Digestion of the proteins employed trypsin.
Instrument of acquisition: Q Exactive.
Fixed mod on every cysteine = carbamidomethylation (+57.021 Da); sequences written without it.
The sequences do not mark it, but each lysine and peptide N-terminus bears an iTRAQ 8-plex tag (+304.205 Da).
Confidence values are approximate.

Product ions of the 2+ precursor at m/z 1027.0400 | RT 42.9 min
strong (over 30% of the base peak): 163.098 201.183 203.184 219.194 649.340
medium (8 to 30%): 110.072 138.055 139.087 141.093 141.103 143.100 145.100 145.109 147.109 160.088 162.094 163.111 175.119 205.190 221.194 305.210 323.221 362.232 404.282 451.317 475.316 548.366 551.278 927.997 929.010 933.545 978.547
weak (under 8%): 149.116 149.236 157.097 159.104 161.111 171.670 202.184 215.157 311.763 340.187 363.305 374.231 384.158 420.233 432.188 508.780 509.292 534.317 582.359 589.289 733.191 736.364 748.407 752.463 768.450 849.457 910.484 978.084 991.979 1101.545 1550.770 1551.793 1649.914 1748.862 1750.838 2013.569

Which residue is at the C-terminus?
Lysine (K).

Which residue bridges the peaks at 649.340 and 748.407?
Observed difference: 99.067. Matching residue: valine (V). Residue mass: 99.068.

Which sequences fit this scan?
GTADVTHDLQEMK 99%

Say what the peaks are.
110.072  immonium H
305.210  intact tag
362.232  b(1)+
451.317  y(1)+
534.317  b(3)+
551.278  b(8)++
582.359  y(2)+
649.340  b(4)+
736.364  b(11)++
748.407  b(5)+
849.457  b(6)+
1101.545  b(8)+